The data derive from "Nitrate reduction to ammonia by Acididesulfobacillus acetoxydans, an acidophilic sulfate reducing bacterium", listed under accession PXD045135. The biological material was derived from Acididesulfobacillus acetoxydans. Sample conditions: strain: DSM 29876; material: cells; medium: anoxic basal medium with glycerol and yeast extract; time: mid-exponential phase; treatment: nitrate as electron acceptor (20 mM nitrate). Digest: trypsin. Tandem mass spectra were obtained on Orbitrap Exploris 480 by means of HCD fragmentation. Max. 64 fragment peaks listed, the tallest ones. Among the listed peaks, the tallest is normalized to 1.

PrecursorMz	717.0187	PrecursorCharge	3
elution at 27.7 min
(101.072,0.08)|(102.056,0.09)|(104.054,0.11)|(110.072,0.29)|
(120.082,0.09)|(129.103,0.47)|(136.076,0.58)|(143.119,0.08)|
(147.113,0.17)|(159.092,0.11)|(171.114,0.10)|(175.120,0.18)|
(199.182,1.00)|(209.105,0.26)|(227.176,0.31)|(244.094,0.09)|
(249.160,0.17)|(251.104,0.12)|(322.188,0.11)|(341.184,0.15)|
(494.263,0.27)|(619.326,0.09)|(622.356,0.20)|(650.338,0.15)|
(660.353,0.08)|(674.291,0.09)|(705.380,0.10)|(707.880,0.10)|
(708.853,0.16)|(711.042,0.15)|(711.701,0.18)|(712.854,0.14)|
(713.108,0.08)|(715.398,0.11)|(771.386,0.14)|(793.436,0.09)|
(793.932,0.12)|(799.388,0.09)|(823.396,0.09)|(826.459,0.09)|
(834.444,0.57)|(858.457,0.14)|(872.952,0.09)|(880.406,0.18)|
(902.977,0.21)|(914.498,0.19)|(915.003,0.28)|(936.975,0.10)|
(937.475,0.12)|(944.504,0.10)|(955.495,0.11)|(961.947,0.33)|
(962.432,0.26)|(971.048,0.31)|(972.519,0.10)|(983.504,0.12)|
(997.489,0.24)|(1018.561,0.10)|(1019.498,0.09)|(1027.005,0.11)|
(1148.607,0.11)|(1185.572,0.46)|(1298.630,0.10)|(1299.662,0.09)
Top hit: IIYSMNELGMYPDKPYSK
Confidence: 99%
Modified residues: none; Mass error: +3.3 ppm; Matched intensity: 45%; Cleavages seen: 9 of 17; Organism: Acididesulfobacillus acetoxydans; Precursor neutral mass: 2148.034 Da; Stretches of unproven order: S4-E7, G9-M10, P12-D13, P15-S17
Fragment ions: {"imm(E)": 102.056, "imm(M)": 104.054, "y1-H2O": 129.103, "imm(Y)": 136.076, "y1": 147.113, "a2": 199.182, "b2": 227.176, "int. PDK": 341.184, "y4": 494.263, "y5": 622.356, "y7": 834.444, "y15++": 880.406, "y16++": 961.947, "y8": 997.489, "y10": 1185.572, "y11": 1298.630}